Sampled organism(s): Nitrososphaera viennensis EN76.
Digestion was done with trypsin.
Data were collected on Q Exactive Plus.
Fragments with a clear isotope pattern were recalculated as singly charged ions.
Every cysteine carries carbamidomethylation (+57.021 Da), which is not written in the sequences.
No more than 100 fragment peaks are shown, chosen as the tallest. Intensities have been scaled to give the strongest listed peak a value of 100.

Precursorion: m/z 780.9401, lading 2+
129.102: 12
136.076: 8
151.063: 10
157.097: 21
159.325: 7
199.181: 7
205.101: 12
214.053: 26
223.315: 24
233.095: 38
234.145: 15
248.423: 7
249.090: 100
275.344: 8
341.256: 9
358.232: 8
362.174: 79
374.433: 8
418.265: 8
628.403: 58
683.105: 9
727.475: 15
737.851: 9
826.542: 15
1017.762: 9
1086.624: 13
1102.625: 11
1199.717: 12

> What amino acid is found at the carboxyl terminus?
K, that is, lysine.

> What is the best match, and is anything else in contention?
TM[Oxidation]LIEMVVPILASK, 99%

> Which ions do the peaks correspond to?
b2 at 249.09, b3 at 362.17, y6 at 628.40, y7 at 727.48, y2 at 234.15, y8 at 826.54, y10 at 1086.62, y1-H2O at 129.10, y11 at 1199.72, y4 at 418.27

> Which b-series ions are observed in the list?
b2 and b3.

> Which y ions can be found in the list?
y2, y4, y6, y7, y8, y10 and y11.

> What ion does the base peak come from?
m/z 249.090 is labelled b2, which refers to the first 2 residues (TM), charge 1+.

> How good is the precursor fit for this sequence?
Using the theoretical m/z of 780.9406, one obtains an error of -0.7 ppm.